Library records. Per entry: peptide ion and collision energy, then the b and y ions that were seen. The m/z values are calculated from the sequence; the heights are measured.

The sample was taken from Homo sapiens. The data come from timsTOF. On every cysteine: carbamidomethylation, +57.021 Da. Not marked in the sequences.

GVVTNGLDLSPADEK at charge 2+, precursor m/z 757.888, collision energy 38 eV
357.21	66	b(4)
391.18	25	y(3)
462.22	42	y(4)
559.27	100	y(5)
646.30	71	y(6)
756.39	82	b(8)
759.39	93	y(7)
869.47	92	b(9)
874.42	27	y(8)
987.50	61	y(9)
1044.52	74	y(10)

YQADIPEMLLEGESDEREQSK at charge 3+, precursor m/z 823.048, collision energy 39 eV
292.13	35	b(2)
363.17	25	b(3)
388.70	50	y(6)^2
478.19	93	b(4)
591.28	82	b(5)
647.28	46	y(11)^2
703.82	64	y(12)^2
776.39	27	y(6)
817.37	100	b(7)
825.89	40	y(14)^2
891.42	22	y(7)
938.93	80	y(16)^2
948.41	23	b(8)
978.45	28	y(8)
995.48	49	y(17)^2
1052.99	57	y(18)^2
1053.47	75	b(18)^2
1088.51	27	y(19)^2
1152.54	37	y(20)^2
1164.51	31	y(10)
1293.56	35	y(11)
1406.64	27	y(12)

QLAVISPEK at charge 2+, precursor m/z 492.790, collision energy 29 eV
373.21	77	y(3)
460.24	61	y(4)
573.32	68	y(5)
672.39	25	y(6)
743.43	100	y(7)
856.51	17	y(8)

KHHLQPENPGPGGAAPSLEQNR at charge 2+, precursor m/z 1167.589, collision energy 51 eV
403.22	41	b(3)
644.36	69	b(5)
843.43	100	y(7)
1235.63	53	b(11)
1350.68	88	y(14)

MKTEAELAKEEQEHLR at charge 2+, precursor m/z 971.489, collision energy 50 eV
361.19	91	b(3)
425.26	100	y(3)
490.23	80	b(4)
554.30	36	y(4)
561.27	23	b(5)
682.36	45	y(5)
690.31	28	b(6)
803.40	36	b(7)
811.41	76	y(6)
874.43	21	b(8)
940.45	12	y(7)
1002.53	10	b(9)
1068.54	20	y(8)
1139.58	27	y(9)
1252.66	44	y(10)

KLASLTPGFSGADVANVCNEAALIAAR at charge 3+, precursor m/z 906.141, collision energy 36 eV
313.22	6	b(3)
317.19	78	y(3)
400.26	45	b(4)
430.28	16	y(4)
464.76	61	y(9)^2
513.34	38	b(5)
543.36	56	y(5)
544.78	91	y(10)^2
594.31	48	y(11)^2
614.39	100	b(6)
614.40	82	y(6)
623.33	54	b(13)^2
651.34	54	y(12)^2
672.86	38	b(14)^2
685.44	32	y(7)
686.85	63	y(13)^2
708.38	70	b(15)^2
765.40	34	b(16)^2
814.48	51	y(8)
814.94	31	b(17)^2
894.95	40	b(18)^2
901.45	50	y(18)^2
915.53	18	b(9)
928.52	35	y(9)
1002.56	12	b(10)
1003.49	56	y(20)^2
1016.49	31	b(20)^2
1052.01	45	b(21)^2
1059.58	23	b(11)
1087.53	30	b(22)^2
1088.55	36	y(10)
1130.62	14	b(12)
1187.62	15	y(11)
1245.65	40	b(13)
1301.66	36	y(12)
1372.70	34	y(13)